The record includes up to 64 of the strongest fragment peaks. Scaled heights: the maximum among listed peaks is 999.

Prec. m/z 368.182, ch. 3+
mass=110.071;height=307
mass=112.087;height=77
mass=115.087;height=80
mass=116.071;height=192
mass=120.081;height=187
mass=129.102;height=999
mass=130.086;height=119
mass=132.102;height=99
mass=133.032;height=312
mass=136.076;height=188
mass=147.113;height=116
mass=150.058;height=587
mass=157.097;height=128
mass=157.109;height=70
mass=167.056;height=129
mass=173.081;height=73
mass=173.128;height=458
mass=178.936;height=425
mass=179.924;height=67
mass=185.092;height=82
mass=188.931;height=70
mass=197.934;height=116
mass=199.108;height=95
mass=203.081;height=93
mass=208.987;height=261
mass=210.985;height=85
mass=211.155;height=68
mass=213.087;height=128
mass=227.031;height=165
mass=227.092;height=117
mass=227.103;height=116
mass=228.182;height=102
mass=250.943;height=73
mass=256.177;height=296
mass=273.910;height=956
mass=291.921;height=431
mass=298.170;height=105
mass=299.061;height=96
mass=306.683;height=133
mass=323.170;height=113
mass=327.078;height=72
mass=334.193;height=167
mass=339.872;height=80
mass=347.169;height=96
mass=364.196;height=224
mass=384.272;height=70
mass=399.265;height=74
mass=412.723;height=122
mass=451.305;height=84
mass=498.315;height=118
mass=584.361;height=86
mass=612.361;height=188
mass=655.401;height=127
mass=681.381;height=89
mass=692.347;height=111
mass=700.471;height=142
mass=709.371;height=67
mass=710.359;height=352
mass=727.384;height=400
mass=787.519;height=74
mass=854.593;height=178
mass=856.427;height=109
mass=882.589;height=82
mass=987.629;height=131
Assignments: 150.06 is y1, 256.18 is b2, 384.27 is b3, 498.32 is b4, 612.36 is b5, 306.68 is b5(2+), 727.38 is b6, 364.20 is b6(2+), 412.72 is b7(2+), 120.08 is b2-NH3(2+), 298.17 is b5-NH3(2+), 709.37 is b6-H2O, 710.36 is b6-NH3, 228.18 is a2, 584.36 is a5, 112.09 is immonium R-NH3
Peptide call: RVKNNDPEM
Assignment confidence: 99%
Elemental formula: C44H75N15O16S | Monoisotopic mass: 1101.5237 Da | Bonds covered: 7 of 8 | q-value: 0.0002 | Protein's organism: Homo sapiens

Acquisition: Organism(s): Homo sapiens. Conditions of this sample: material: lung tumor tissue; clinical group: non-small cell lung carcinoma; extract: MHC class I immunoprecipitation (W6/32), eluted peptides. No protease was added before measurement. The instrument in this experiment was orbitrap.